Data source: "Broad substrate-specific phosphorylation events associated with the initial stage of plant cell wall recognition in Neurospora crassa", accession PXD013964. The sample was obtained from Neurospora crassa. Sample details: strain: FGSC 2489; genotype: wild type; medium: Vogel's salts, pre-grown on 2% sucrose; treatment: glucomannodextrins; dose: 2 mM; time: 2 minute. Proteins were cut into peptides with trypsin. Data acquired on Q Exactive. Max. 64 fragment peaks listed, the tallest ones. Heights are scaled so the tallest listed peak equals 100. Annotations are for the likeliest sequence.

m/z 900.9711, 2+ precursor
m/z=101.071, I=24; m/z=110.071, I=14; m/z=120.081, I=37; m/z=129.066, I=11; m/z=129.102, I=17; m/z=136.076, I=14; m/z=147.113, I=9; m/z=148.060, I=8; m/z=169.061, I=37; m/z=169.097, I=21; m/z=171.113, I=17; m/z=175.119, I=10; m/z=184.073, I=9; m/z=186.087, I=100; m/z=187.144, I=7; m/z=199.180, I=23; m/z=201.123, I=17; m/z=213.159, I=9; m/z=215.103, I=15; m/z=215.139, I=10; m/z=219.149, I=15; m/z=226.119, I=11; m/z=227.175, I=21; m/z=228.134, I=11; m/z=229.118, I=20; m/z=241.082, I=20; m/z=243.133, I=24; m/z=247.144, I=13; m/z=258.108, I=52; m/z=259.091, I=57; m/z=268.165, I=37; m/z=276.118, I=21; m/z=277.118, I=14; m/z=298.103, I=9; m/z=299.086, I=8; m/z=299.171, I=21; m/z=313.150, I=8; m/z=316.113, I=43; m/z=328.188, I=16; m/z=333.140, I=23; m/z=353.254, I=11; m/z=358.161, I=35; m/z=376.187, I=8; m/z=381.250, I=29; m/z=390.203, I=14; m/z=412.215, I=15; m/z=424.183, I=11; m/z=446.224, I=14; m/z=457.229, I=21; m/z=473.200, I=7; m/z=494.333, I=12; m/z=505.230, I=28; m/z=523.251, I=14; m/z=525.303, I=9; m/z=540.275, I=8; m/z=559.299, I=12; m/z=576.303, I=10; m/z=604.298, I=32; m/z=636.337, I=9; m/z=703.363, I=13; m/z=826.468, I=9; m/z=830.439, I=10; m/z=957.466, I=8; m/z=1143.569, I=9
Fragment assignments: [(101.071, "immonium Q"), (120.081, "immonium F"), (148.060, "y1"), (215.103, "b2"), (258.108, "y2-18"), (259.091, "y2-17"), (268.165, "int(PAV)"), (276.118, "y2"), (299.171, "int(LGQ)"), (313.150, "int(GSPA)"), (316.113, "y3-17"), (328.188, "b3"), (333.140, "y3"), (358.161, "int(DLE)"), (376.187, "int(EFV)"), (381.250, "int(PAVL)"), (390.203, "int(LEF)"), (446.224, "y4"), (457.229, "b4"), (494.333, "int(PAVLL)"), (505.230, "int(DLEF)"), (576.303, "a5"), (604.298, "b5"), (703.363, "b6"), (826.468, "y8"), (957.466, "b9-18"), (1143.569, "b11")]
Best hit: VDLEFVQGSPAVLLGQE (0.99)
Elemental formula: C81H129N19O27
Mass error: -1.6 ppm
Source protein: Phenylalanine--tRNA ligase alpha subunit (NCU05095, Q1K5N8)
Taxon: Neurospora crassa
Residues the ladder does not order: V1-D2, Q7-S9, P10-A11, V12-L13